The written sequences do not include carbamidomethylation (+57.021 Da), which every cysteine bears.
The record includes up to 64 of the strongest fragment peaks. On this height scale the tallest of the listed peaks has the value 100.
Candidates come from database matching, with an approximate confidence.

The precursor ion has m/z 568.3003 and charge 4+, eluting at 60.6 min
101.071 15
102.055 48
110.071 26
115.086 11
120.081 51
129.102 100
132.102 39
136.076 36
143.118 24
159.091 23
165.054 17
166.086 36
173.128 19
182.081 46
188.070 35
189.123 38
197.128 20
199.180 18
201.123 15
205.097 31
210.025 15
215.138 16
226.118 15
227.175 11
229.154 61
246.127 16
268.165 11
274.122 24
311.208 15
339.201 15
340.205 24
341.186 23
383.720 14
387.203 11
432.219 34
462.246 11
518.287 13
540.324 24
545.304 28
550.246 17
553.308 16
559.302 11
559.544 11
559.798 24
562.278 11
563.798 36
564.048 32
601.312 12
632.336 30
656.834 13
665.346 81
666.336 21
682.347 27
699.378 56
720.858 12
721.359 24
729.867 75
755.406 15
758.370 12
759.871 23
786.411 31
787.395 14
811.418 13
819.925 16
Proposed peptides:
1. QARTIEIEGLRGANESLERQ (good)
Formula: C93H160N32O34
Calculated mass: 2269.1775 Da
Precursor error: -2.4 ppm
Cleavages seen: 7 of 19
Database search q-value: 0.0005
Source protein: Alpha-internexin (INA, Q16352)
Order not shown by the fragments: Q1-E6, G9-N14, E18-Q20
Fragment annotation:
101.071 15 a1
102.055 48 immonium E
110.071 26 unassigned
115.086 11 unassigned
120.081 51 unassigned
129.102 100 unassigned
132.102 39 unassigned
136.076 36 unassigned
143.118 24 unassigned
159.091 23 unassigned
165.054 17 unassigned
166.086 36 unassigned
173.128 19 unassigned
182.081 46 unassigned
188.070 35 unassigned
189.123 38 unassigned
197.128 20 unassigned
199.180 18 unassigned
201.123 15 unassigned
205.097 31 unassigned
210.025 15 unassigned
215.138 16 unassigned
226.118 15 unassigned
227.175 11 unassigned
229.154 61 unassigned
246.127 16 unassigned
268.165 11 unassigned
274.122 24 unassigned
311.208 15 unassigned
339.201 15 unassigned
340.205 24 unassigned
341.186 23 b6-H2O^2
383.720 14 unassigned
387.203 11 unassigned
432.219 34 y3
462.246 11 b8-H2O^2
518.287 13 unassigned
540.324 24 unassigned
545.304 28 y4
550.246 17 unassigned
553.308 16 b5-NH3
559.302 11 unassigned
559.544 11 unassigned
559.798 24 unassigned
562.278 11 unassigned
563.798 36 precursor-H2O^4
564.048 32 precursor-NH3^4
601.312 12 unassigned
632.336 30 y5
656.834 13 y12-NH3^2
665.346 81 y12^2
666.336 21 unassigned
682.347 27 b6-NH3
699.378 56 b6
720.858 12 y13-H2O^2
721.359 24 y13-NH3^2
729.867 75 y13^2
755.406 15 b14^2
758.370 12 unassigned
759.871 23 unassigned
786.411 31 y14^2
787.395 14 unassigned
811.418 13 b15-NH3^2
819.925 16 b15^2

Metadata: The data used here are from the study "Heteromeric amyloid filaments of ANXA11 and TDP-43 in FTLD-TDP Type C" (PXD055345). The sample derives from Homo sapiens. Recorded for this sample: material: prefrontal cortex, sarkosyl-insoluble filament extract; clinical group: FTLD-TDP type C; extract: sarkosyl-insoluble, chymotrypsin digest; fraction: 2. The digesting enzyme was chymotrypsin. Tandem mass spectra were obtained on Q Exactive Plus by means of HCD fragmentation.